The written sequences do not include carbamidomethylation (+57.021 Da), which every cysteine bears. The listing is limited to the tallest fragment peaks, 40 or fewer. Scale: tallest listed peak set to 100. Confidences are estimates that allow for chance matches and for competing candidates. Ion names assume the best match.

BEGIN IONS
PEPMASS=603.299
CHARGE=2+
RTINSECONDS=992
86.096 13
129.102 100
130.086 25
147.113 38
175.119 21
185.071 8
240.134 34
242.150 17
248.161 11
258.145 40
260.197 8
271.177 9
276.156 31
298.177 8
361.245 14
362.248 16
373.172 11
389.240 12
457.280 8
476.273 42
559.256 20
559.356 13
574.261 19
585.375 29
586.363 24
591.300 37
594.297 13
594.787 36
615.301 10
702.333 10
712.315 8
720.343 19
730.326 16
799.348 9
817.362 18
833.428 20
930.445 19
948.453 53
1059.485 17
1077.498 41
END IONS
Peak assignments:
L/I immonium: 86.096
y(1)-H2O+: 129.102
y(1)-NH3+: 130.086
y(1)+: 147.113
b(2)-H2O+: 240.134
b(2)+: 258.145
y(2)+: 276.156
b(3)+: 373.172
y(3)+: 389.240
y(4)+: 476.273
y(5)+: 591.300
parent-H2O++: 594.297
parent-NH3++: 594.787
b(5)+: 615.301
y(6)-H2O+: 702.333
b(6)-H2O+: 712.315
y(6)+: 720.343
b(6)+: 730.326
b(7)-H2O+: 799.348
b(7)+: 817.362
y(7)+: 833.428
b(8)+: 930.445
y(8)+: 948.453
b(9)+: 1059.485
y(9)+: 1077.498
Possible peptides: {"KEDLEN(deam)SIEK": "99%"}
Chemical formula: C50H84N12O22 | Explained intensity: 75% | Bonds covered: 9 of 9 | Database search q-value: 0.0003 | Protein match: Protein TIC 22-like, chloroplastic (KIW84_071927, A0A9D4VM10) | Residues: 206-215 | Species: Pisum sativum | Order taken from the database: none

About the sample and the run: The sample material stems from Lathyrus oleraceus. Sample details: material: chloroplast membrane fraction; extract: sucrose gradient membrane fraction, in-gel tryptic digest. Digestion protease: trypsin. These spectra were measured on Orbitrap Eclipse.